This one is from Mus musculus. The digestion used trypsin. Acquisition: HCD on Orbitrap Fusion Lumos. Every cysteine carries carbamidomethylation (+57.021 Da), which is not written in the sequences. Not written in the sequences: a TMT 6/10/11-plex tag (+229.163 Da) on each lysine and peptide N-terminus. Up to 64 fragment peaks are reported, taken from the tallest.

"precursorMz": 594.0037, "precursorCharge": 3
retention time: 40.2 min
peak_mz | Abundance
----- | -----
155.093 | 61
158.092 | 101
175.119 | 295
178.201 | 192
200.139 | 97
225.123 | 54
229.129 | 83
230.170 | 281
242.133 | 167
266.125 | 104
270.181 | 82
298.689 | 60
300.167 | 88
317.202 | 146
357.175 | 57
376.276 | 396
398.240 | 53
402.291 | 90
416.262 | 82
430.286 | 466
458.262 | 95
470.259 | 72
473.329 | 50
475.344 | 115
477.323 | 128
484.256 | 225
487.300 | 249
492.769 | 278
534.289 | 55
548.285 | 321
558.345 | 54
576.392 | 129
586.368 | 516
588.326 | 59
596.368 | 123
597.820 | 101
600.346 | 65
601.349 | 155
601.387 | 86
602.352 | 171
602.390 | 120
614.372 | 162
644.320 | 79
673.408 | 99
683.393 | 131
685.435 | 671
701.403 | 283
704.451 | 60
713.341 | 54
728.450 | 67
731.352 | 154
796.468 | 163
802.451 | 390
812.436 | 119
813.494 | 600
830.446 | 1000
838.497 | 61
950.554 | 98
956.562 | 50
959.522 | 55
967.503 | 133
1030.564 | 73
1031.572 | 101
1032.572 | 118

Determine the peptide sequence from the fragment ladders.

Charge 3+ and m/z 594.0037 put the neutral mass of the precursor at 1778.989 Da.

Series: y; read from: C-terminus; start: water plus a proton (19.018):
y1 175.119: +156.101 = R
y? 416.262: +241.143 = possibly L/I + Q
y? 487.300: +71.038 = A
y? 586.368: +99.068 = V
y? 685.435: +99.067 = V
y? 813.494: +128.059 = Q
y? 950.554: +137.060 = H
Step from the final y ion to the whole peptide (MH+): 829.44 = an unread stretch

We read the b series from the N-terminus, starting from a proton (1.007):
b1 317.202: +316.195 = S with the terminal +229.16
b2 430.286: +113.084 = L/I
b4 614.372: +184.086 = possibly P + S
b5 701.403: +87.031 = S
b6 830.446: +129.043 = E
b7 967.503: +137.057 = H

These steps get as far as SL[184.086]SEHQVVA[241.143]R, leaving the gaps open. L = Leu or Ile.

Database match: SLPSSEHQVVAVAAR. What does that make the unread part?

184.086 = PS (calculated 184.085)
241.143 = VAA (calculated 241.143)
Its calculated mass is 1778.984 Da, and the precursor gives 1778.989.

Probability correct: 99%
Assignments:
m/z 175.119: y1
m/z 416.262: y4
m/z 487.300: y5
m/z 586.368: y6
m/z 685.435: y7
m/z 813.494: y8
m/z 950.554: y9
m/z 317.202: b1
m/z 430.286: b2
m/z 614.372: b4
m/z 701.403: b5
m/z 830.446: b6
m/z 967.503: b7
m/z 484.256: b7(2+)
m/z 548.285: b8(2+)
m/z 597.820: b9(2+)
m/z 158.092: y1-17
m/z 229.129: y2-17
m/z 300.167: y3-17
m/z 796.468: y8-17
m/z 683.393: b5-18
m/z 812.436: b6-18
m/z 402.291: a2
m/z 673.408: a5
m/z 802.451: a6
m/z 588.326: p-17(3+)
m/z 266.125: HQ internal
m/z 270.181: VVA internal
m/z 398.240: QVVA internal
m/z 230.170: whole tag